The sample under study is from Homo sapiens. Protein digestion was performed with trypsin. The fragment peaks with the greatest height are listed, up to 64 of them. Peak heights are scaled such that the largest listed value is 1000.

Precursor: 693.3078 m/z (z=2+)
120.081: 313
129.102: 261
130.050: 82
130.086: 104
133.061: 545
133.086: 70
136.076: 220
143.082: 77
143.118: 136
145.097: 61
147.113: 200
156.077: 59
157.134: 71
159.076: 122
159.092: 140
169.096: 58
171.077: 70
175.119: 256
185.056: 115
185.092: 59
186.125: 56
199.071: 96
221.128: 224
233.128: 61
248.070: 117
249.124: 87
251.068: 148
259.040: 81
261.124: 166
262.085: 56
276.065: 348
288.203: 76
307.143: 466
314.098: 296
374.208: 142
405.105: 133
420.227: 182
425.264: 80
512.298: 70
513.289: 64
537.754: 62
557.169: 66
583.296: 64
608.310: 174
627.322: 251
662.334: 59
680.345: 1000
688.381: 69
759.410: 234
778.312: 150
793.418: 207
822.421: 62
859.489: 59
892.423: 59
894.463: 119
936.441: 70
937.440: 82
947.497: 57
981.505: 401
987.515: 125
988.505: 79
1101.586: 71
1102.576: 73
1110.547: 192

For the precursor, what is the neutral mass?
1384.601 Da, calculated as (m/z − 1.00728) × 2.

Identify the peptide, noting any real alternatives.
DC[Carbamidomethyl]ESTLPYIC[Carbamidomethyl]K
Probability: 99%

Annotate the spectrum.
y1 147.113, y2 307.143, y3 420.227, y4 583.296, y5 680.345, y6 793.418, y7 894.463, y8 981.505, y9 1110.547, b2 276.065, b3 405.105, y1-H2O 129.102, y1-NH3 130.086, a2 248.070, LPY internal 374.208, imm. Y 136.076

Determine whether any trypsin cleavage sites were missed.
It has none.

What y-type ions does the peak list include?
y1, y2, y3, y4, y5, y6, y7, y8 and y9.

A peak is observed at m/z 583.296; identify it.
The identity of the m/z 583.296 peak is y4: the last 4 residues (YICK), charge 1+.

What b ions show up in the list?
b2 and b3.